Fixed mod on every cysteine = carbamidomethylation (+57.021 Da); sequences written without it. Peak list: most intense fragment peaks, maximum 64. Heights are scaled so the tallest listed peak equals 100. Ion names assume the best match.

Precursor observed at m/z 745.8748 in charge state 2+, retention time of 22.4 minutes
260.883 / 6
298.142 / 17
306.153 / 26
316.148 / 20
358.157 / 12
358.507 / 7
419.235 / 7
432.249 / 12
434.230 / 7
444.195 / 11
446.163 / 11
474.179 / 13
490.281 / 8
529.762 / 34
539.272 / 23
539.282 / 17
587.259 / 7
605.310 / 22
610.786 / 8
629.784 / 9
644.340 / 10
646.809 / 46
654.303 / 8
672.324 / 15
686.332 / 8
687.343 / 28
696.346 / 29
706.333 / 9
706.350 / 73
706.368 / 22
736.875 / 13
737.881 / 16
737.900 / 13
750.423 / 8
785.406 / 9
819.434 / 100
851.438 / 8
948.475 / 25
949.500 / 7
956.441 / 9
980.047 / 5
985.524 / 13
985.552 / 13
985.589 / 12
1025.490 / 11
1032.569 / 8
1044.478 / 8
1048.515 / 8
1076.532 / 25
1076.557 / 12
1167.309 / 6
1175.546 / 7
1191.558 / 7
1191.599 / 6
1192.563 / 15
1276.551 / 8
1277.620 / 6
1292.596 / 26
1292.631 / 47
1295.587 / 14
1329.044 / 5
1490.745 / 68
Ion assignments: 490.281 -> y4, 605.310 -> y5, 706.350 -> y6, 819.434 -> y7, 948.475 -> y8, 1076.532 -> y9, 1191.558 -> y10, 1292.631 -> y11, 646.809 -> y11(2+), 696.346 -> y12(2+), 672.324 -> b6, 785.406 -> b7, 529.762 -> y9-H2O(2+), 687.343 -> y12-H2O(2+), 654.303 -> b6-H2O, 736.875 -> prec-H2O(2+), 1490.745 -> prec, 316.148 -> int VTD, 474.179 -> int TDQE
Candidate: VVTDQELTDAIMR
Estimated confidence: 99%
Could also be: none found
Modified residues: none
Calculated monoisotopic mass: 1489.7446 Da
Intensity explained: 56%
Backbone bonds with an ion: 9 of 12
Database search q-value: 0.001
Species: Caulobacter vibrioides
Observed mass: 1489.735 Da

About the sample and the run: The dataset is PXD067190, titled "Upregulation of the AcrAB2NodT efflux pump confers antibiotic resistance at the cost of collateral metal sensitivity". The material is from Caulobacter vibrioides. Exponential cultures treated 1 h with 190 µM CuSO4, fixed in paraformaldehyde, lysed by cell disruption with SDS; FASP digestion; nanoElute C18 nano-LC on timsTOF Pro with PASEF acquisition. The protein sample was treated with trypsin for digestion. Spectrometer: timsTOF Pro.